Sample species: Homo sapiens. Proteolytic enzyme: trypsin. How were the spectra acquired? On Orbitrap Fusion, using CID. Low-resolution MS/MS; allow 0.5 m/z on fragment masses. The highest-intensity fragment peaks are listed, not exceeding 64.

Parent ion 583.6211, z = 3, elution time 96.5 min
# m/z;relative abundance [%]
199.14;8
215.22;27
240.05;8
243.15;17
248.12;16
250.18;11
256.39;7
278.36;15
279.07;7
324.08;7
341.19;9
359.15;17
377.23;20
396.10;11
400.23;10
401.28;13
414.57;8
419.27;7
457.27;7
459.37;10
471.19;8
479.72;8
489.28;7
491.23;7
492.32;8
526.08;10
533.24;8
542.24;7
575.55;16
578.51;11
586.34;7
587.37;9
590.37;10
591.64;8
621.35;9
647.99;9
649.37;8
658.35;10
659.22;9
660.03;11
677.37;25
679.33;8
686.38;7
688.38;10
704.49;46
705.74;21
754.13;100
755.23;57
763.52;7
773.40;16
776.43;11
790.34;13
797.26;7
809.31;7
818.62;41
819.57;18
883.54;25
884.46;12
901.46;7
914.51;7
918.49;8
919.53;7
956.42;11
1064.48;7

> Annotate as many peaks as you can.
y4 586.34; y7++ 489.28; y8 1064.48; y8++ 533.24; y9++ 590.37; y11++ 704.49; y12++ 754.13; y13++ 818.62; b2 243.15; b4 457.27; b8-H2O 901.46; a2 215.22

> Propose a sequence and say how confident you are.
#1 LEVDLDSFEDKPWR: confident, 99%

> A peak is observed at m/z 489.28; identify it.
The m/z 489.28 peak is y7++, meaning the last 7 residues (FEDKPWR), charge 2+.

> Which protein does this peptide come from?
Pre-mRNA 3'-end-processing factor FIP1 (FIP1L1, Q6UN15), residues 153 to 166.